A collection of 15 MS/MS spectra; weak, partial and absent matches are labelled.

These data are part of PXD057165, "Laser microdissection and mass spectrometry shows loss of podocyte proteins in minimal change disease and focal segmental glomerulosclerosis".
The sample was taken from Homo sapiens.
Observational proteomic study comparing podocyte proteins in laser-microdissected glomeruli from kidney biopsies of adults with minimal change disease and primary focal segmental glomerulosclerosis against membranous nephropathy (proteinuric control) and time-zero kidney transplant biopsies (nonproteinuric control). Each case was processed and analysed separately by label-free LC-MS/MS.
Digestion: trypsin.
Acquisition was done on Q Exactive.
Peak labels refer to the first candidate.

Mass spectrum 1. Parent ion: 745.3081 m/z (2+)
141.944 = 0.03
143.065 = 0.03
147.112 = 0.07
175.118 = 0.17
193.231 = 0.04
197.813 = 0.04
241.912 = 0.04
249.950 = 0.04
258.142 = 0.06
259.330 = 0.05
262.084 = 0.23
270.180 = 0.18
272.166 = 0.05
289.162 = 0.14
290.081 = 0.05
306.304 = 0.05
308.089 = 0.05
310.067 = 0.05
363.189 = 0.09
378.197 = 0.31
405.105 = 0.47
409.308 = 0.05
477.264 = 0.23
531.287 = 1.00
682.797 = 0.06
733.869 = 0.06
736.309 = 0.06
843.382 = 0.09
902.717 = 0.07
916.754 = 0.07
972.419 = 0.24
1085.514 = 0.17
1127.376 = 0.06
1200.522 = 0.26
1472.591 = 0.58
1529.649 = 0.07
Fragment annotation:
147.112: y1
258.142: y2-18
262.084: a2
290.081: b2
363.189: y3
405.105: b3
736.309: parent-18^2+
972.419: y8
1085.514: y9
1200.522: y10
Match: C(cam)EDLETQTQSEK plus a sodium ion in place of a proton (+21.982 Da), site not determined
Assignment confidence: 40%

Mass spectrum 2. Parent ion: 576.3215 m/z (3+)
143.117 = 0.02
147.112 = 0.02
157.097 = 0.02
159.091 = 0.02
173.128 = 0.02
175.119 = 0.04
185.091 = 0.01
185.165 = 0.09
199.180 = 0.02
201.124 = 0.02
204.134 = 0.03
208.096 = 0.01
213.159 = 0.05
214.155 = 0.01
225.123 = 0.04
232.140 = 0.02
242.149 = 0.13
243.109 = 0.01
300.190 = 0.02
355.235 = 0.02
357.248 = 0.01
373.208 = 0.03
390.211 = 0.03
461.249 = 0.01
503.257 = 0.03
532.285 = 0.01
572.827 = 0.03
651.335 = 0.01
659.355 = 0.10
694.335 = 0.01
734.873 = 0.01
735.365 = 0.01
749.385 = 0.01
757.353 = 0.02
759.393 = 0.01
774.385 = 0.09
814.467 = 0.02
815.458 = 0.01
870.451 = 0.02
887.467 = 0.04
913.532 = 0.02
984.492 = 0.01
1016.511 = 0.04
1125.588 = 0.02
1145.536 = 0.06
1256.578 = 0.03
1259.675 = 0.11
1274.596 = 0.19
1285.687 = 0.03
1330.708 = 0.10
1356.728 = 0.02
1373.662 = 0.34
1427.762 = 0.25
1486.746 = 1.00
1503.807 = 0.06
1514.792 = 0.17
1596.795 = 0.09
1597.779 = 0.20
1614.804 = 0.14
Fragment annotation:
143.117: immonium K(ac)
147.112: y1
159.091: immonium W
185.165: a2
204.134: y2
213.159: b2
300.190: b3
390.211: y3
461.249: y4
532.285: y5
572.827: y10^2+
749.385: y14-17^2+
1259.675: y11
1330.708: y12
1427.762: y13
1514.792: y14
Match: VLSPADK(ac)TNVKAAWGK
Assignment confidence: 50%
Next best: VLSPADKTNVK(ac)AAWGK, probability 35%
Localization is not certain.
Taxon: Homo sapiens

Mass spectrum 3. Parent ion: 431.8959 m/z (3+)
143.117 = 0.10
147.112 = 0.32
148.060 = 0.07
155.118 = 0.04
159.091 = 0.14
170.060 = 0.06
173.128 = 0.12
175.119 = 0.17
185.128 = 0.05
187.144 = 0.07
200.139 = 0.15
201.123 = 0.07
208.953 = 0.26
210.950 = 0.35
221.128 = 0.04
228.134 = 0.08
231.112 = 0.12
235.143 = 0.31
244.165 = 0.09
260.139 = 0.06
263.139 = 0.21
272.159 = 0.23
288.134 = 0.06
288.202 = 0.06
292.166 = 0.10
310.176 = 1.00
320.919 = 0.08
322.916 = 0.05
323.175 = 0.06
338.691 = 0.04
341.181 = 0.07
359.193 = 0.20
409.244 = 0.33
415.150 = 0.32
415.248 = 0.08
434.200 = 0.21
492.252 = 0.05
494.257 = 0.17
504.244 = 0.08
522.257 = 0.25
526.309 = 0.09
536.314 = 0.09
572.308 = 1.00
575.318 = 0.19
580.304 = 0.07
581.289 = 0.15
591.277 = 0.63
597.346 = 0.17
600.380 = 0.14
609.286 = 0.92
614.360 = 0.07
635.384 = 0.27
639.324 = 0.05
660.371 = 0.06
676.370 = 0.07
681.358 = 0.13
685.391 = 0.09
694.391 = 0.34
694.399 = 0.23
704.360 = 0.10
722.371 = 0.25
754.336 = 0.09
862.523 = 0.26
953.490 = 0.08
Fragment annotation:
147.112: y1
173.128: int SI-28
201.123: int SI
235.143: int YV-28
244.165: a2
263.139: int YV
272.159: b2
292.166: y2-18
310.176: y2
341.181: b3-18
359.193: b3
409.244: y3
494.257: a4
504.244: b4-18
522.257: b4
572.308: y4
581.289: a5
591.277: b5-18
609.286: b5
685.391: y5
704.360: b6-18
722.371: b6
Match: K(me)ESYSIYVYK
Assignment confidence: 85%
Precursor error: +0.5 ppm
Cleavages seen: 8 of 9

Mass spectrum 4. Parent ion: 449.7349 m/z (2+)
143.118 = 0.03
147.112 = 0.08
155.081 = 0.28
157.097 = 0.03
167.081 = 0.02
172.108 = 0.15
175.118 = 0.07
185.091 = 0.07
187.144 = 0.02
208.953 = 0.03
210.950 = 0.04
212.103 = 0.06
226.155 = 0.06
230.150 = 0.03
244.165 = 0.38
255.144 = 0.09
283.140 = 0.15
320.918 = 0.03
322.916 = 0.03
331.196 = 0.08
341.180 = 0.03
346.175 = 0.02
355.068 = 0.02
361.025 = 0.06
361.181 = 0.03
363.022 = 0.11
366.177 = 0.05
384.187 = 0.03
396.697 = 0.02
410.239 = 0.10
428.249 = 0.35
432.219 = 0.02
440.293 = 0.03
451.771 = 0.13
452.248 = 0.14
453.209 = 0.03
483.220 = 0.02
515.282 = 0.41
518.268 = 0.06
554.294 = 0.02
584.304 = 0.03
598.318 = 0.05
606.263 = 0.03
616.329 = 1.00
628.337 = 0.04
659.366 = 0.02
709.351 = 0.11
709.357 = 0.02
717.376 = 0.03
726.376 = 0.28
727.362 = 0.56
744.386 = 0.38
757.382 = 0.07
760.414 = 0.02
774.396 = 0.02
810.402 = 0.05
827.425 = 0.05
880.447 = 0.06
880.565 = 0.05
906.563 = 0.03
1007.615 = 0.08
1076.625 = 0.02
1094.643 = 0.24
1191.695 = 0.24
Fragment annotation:
147.112: y1
155.081: b2
255.144: a3
283.140: b3
366.177: b4-18
384.187: b4
515.282: y5
598.318: y6-18
616.329: y6
726.376: y7-18
727.362: y7-17
744.386: y7
Match: PGQTPEAAK
Assignment confidence: 95%
Precursor error: -0.4 ppm
Cleavages seen: 4 of 8
Taxon: Homo sapiens

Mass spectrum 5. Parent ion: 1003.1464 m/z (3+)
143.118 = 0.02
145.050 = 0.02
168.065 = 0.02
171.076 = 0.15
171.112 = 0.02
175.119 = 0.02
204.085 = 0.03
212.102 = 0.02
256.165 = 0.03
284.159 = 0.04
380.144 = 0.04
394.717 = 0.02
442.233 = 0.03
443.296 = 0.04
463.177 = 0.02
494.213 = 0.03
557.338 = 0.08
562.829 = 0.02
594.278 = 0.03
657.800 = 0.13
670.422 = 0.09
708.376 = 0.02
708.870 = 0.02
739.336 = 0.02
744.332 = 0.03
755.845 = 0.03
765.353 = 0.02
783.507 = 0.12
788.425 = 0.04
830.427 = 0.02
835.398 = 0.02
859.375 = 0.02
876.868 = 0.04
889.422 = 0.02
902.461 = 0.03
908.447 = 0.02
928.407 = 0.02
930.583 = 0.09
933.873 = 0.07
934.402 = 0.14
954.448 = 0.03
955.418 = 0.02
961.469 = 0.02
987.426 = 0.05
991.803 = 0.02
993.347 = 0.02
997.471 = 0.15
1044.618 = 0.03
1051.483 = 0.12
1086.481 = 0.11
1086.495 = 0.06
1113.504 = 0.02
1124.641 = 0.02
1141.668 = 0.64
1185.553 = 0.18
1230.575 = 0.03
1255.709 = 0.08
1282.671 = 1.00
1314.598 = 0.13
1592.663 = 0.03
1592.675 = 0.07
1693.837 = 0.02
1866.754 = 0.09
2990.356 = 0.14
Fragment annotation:
212.102: int NP
443.296: y4
494.213: b8^2+
557.338: y5
562.829: y10-17^2+
657.800: b11^2+
670.422: y6
708.376: y12^2+
739.336: b12^2+
744.332: b6
783.507: y7
876.868: b14^2+
930.583: y8
933.873: b15^2+
961.469: y16^2+
987.426: b8
997.471: parent-17^3+
1044.618: y9
1086.481: b9
1124.641: y10-17
1141.668: y10
1185.553: b10
1255.709: y11
1314.598: b11
1592.675: b13
1693.837: y14
1866.754: b15
Match: KEEYGHNEVVEYDC(cam)NPNFIINGPK(me)K
Assignment confidence: 65%
Next best: KEEYGHNEVVEYDC(cam)NPNFIINGPKK(me), probability 20%
Localization is not certain.
Taxon: Homo sapiens

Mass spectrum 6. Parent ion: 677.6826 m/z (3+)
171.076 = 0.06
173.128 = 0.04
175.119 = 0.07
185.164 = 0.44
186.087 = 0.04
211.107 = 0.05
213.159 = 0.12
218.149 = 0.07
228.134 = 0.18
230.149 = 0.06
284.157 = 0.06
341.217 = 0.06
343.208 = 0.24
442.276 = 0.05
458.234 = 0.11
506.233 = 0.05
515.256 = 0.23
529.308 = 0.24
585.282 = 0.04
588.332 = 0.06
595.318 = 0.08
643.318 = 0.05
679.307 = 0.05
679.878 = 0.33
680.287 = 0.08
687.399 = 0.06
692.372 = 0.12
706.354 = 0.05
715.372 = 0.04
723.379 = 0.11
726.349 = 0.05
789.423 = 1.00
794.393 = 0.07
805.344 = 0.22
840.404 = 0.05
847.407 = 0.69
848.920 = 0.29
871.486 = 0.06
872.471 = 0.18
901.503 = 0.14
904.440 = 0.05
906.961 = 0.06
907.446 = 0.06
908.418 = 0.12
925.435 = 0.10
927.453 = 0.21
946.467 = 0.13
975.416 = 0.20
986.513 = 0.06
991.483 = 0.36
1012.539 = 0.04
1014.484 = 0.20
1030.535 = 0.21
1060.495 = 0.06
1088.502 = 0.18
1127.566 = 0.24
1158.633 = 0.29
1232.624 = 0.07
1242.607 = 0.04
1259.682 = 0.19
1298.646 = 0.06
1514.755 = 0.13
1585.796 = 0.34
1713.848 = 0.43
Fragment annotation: -
Match: no confident match

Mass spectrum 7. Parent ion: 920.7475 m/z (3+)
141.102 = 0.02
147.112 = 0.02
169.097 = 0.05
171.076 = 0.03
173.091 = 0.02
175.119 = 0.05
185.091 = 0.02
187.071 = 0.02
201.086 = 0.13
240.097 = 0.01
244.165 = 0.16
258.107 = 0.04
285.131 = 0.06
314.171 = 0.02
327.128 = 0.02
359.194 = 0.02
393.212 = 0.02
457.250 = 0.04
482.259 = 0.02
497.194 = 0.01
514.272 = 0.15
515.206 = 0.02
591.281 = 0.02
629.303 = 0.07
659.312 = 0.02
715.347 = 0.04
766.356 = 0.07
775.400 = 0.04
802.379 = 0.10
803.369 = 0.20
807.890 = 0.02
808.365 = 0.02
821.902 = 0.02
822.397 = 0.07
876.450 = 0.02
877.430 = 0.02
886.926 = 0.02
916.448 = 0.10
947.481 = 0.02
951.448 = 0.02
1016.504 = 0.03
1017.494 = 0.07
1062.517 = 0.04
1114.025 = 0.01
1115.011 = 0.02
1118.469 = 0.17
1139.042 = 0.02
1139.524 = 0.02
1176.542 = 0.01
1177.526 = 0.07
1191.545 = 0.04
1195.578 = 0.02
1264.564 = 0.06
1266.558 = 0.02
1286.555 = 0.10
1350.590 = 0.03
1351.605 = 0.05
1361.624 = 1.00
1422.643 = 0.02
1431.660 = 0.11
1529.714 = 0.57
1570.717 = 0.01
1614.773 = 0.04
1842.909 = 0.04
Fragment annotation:
175.119: y1
187.071: b2
240.097: b3-18
258.107: b3
327.128: b4-18
457.250: y4
514.272: y5
515.206: b6-18
629.303: y6
659.312: int PSFQQA
803.369: y8
916.448: y9
1017.494: y10
1177.526: y11
1191.545: b12
1264.564: y12
1351.605: y13
1422.643: y14
Match: ADASSTPSFQQAFASSC(cam)TISSN(deam)GPGQR
Assignment confidence: 90%
Precursor error: +4.1 ppm
Cleavages seen: 14 of 26
Taxon: Homo sapiens

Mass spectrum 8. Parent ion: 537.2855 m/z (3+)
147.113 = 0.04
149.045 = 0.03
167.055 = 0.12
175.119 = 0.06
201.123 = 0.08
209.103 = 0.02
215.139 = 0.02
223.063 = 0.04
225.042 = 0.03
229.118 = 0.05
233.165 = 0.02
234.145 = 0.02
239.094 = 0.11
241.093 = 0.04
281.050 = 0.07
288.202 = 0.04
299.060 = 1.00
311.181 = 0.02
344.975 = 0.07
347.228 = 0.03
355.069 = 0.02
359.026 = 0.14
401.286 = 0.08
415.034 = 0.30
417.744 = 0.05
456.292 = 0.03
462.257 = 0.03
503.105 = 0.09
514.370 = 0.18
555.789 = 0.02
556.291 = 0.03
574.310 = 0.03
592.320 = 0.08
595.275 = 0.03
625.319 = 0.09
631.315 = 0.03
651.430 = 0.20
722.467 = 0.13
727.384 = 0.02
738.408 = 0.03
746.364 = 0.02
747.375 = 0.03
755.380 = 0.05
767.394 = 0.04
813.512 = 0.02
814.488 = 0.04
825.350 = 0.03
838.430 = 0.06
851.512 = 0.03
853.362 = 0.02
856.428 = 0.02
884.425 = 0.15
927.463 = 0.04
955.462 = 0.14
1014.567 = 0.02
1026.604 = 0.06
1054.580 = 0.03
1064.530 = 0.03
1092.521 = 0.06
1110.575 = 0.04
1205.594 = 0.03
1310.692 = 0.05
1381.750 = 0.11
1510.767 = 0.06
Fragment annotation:
147.113: y1
201.123: a2
229.118: b2
555.789: y10^2+
556.291: y10^2+ 13C
747.375: y14-17^2+
755.380: b7-17
767.394: y7
838.430: y8
1110.575: y10
1310.692: y12
1510.767: y14
Match: VEASISK(cam)ASSFLGEK
Assignment confidence: 40%

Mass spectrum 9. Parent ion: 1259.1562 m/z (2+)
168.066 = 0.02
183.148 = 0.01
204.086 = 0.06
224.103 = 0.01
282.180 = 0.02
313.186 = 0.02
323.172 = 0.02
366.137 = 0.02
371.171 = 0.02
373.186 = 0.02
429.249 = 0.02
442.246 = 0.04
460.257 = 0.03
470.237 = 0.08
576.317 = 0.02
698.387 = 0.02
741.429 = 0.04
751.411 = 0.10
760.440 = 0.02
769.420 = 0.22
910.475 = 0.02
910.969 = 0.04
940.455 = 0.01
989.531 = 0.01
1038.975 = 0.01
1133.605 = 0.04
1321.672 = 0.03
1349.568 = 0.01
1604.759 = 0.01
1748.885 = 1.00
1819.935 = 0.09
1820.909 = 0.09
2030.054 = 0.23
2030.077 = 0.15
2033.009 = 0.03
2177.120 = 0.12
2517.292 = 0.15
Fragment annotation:
224.103: b3-18
282.180: int PLA
313.186: int AALG
323.172: b4-18
429.249: int FPLA
470.237: b5-18
576.317: y5
698.387: b7
741.429: a8
751.411: b8-18
760.440: y7
769.420: b8
910.475: y19^2+
989.531: y10
1133.605: y12
1321.672: y14
1748.885: y18
1819.935: y19
2030.054: y21
2177.120: y22
2517.292: parent
Match: GPSVFPLAPSSK(fo)STSGGTAALGC(cam)LVK
Assignment confidence: 35%

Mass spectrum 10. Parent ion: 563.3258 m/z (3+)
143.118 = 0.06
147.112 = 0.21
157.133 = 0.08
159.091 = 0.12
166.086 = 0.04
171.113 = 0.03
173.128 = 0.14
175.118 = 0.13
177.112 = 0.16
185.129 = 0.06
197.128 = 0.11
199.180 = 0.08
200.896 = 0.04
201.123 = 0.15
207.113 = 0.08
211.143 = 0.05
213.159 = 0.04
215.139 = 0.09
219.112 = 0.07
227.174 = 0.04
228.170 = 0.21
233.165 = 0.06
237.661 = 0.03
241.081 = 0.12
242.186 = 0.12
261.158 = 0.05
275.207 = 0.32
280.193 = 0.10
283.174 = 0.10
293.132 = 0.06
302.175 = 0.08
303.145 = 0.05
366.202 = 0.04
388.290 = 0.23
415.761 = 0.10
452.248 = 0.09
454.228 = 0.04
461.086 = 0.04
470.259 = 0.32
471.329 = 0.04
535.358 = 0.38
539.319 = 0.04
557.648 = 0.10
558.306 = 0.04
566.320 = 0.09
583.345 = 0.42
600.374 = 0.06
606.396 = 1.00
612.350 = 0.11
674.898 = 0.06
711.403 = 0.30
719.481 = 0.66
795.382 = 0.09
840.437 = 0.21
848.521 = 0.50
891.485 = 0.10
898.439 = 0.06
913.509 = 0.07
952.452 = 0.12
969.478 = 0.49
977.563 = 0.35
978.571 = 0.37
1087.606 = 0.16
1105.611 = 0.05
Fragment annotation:
147.112: y1
157.133: int IA-28
173.128: int SL-28
185.129: int IA
201.123: int SL
219.112: int AF
233.165: int FL-28
242.186: int LK
261.158: int FL
275.207: y2
283.174: b5-18^2+
366.202: b3-17
388.290: y3
415.761: y7-18^2+
452.248: b4-18
470.259: b4
535.358: y4
557.648: parent-17^3+
566.320: b5-17
583.345: b5
606.396: y5
711.403: b6
719.481: y6
840.437: b7
848.521: y7
952.452: b8-17
969.478: b8
977.563: y8
978.571: y8 13C
1087.606: y9-18
1105.611: y9
Match: (+26)-KVESLQEEIAFLKK
Assignment confidence: 60%

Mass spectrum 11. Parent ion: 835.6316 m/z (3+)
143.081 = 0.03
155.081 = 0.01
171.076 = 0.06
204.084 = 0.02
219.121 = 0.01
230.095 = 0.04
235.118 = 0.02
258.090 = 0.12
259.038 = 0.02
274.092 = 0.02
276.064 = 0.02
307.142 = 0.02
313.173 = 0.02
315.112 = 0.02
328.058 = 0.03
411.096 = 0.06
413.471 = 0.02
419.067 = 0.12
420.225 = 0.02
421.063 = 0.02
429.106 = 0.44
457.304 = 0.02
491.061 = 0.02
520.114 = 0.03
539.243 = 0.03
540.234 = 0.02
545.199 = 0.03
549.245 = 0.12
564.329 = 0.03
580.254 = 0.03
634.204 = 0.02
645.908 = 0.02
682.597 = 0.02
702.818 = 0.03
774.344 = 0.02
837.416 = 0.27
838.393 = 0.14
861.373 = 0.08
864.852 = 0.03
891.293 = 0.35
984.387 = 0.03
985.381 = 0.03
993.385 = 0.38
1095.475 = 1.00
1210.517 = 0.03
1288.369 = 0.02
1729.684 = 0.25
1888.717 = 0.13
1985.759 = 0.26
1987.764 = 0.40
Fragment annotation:
230.095: int PC(cam)-28
235.118: int PH
258.090: int PC(cam)
259.038: b2
276.064: int DC(cam)
307.142: y2
315.112: int PC(cam)G
419.067: b3
420.225: y3
520.114: b4
539.243: y9-18^2+
545.199: int PC(cam)GTE
580.254: y4
774.344: y6
861.373: y7
864.852: y15^2+
984.387: y17-18^2+
993.385: y17^2+
1095.475: y9
1210.517: y10
1888.717: y16
1985.759: y17
Match: C(pyrocam)DC(cam)TPC(cam)GTEAC(cam)DPHSGHC(cam)LC(cam)K
Assignment confidence: 75%

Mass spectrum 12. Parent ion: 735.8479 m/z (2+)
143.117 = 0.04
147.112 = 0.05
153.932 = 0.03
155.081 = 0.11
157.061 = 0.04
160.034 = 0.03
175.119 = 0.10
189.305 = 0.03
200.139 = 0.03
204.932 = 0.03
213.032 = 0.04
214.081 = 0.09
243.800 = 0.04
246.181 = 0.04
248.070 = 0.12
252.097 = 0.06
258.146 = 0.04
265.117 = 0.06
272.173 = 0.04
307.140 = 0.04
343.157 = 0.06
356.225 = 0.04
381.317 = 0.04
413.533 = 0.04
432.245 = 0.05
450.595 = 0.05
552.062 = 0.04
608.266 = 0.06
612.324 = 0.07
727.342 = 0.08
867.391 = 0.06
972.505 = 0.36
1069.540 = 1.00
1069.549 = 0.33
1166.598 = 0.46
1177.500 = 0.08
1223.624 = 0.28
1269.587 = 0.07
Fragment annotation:
147.112: y1
155.081: int GP
246.181: y2
248.070: b2
432.245: y4
972.505: y9
1069.549: y10
1166.598: y11
1223.624: y12
Match: SC(cam)GPPPQLSN(deam)GEVK
Assignment confidence: 95%
Precursor error: -0.5 ppm
Cleavages seen: 7 of 13
Taxon: Homo sapiens

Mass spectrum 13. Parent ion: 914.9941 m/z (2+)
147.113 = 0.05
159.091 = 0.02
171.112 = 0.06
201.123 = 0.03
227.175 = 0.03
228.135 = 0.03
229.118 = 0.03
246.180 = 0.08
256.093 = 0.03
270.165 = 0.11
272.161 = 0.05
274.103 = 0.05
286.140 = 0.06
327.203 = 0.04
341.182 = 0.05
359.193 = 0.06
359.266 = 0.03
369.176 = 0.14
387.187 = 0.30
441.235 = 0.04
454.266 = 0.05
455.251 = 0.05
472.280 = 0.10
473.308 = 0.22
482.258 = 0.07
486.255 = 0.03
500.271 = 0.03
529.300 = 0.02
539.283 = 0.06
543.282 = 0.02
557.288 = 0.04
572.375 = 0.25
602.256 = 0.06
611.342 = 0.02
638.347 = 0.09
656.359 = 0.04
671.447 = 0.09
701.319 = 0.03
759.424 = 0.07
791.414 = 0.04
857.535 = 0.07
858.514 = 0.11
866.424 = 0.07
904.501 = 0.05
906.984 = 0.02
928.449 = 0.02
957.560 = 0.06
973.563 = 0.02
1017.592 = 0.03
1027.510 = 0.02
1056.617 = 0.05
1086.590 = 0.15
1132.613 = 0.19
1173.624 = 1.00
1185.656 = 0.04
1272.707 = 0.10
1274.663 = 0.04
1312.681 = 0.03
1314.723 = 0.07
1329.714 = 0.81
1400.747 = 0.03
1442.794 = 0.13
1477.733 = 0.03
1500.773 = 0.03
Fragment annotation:
147.113: y1
159.091: immonium W
201.123: b2
246.180: y2
359.193: a4
359.266: y3
369.176: b4-18
387.187: b4
482.258: b5-18
500.271: b5
529.300: a6
539.283: b6-18
557.288: b6
602.256: int WEER(cit)
656.359: y11-18^2+
671.447: y6
957.560: y8
1272.707: y10
1312.681: y11-17
1329.714: y11
1442.794: y12
Match: SLDALGWEER(cit)QLALVK
Assignment confidence: 90%
Precursor error: +0.3 ppm
Cleavages seen: 9 of 15
Taxon: Homo sapiens

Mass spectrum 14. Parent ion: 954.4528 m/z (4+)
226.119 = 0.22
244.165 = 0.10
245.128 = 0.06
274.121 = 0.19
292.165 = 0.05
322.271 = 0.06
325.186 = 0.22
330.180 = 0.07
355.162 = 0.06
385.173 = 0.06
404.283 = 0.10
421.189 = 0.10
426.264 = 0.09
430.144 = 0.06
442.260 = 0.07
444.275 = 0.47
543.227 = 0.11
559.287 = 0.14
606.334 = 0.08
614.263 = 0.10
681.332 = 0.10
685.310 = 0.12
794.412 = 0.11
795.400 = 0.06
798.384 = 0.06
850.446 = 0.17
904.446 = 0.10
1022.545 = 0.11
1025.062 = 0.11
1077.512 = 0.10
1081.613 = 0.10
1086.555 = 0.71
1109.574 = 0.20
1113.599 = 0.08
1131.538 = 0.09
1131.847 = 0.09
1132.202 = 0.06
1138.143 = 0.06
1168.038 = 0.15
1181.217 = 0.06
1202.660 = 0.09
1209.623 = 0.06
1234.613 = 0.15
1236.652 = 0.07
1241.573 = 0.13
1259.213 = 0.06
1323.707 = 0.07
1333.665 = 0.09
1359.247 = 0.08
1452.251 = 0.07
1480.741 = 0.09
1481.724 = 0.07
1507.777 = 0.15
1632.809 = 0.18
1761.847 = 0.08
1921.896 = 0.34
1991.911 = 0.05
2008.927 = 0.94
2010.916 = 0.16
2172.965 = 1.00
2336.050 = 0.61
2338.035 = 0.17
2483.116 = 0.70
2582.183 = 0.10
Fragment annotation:
292.165: b2
325.186: int QVP
385.173: int PTGE
421.189: int SFW
559.287: int PFSQV
850.446: b7
1022.545: y8
1077.512: y17-18^2+
1109.574: y9
1168.038: y18^2+
1234.613: b11
1241.573: y19^2+
1333.665: b12
1480.741: b13
1632.809: y13
1761.847: y14
1921.896: y15
1991.911: y16-17
2008.927: y16
Match: YKPFSQVPTGEVFYYSC(cam)EYNFVSPSK(me)SFWTR
Assignment confidence: 35%

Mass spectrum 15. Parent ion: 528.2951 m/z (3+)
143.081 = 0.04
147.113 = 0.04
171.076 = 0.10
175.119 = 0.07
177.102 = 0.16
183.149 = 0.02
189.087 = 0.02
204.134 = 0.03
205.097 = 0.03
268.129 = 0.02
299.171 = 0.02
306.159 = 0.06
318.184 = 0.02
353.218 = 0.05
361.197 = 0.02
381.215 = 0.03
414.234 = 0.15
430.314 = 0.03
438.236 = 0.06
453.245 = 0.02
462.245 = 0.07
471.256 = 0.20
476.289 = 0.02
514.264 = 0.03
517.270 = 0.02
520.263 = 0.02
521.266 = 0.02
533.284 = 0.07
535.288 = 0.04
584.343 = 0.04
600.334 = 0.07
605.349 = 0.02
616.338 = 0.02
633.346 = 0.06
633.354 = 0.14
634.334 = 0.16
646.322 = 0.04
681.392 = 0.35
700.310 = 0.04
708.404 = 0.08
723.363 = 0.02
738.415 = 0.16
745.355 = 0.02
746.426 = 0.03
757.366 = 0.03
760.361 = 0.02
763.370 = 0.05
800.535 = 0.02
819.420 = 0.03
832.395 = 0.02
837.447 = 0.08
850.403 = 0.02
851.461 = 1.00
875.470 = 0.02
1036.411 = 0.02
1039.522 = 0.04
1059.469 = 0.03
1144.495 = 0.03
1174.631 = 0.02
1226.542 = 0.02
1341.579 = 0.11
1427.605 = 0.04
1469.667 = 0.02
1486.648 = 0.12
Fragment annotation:
175.119: y1
430.314: y3
438.236: b7^2+
520.263: b4
605.349: a5
633.346: b5
708.404: y5
746.426: b6
837.447: y6
875.470: b7
Match: HRPELIEYDK(me)LR
Assignment confidence: 40%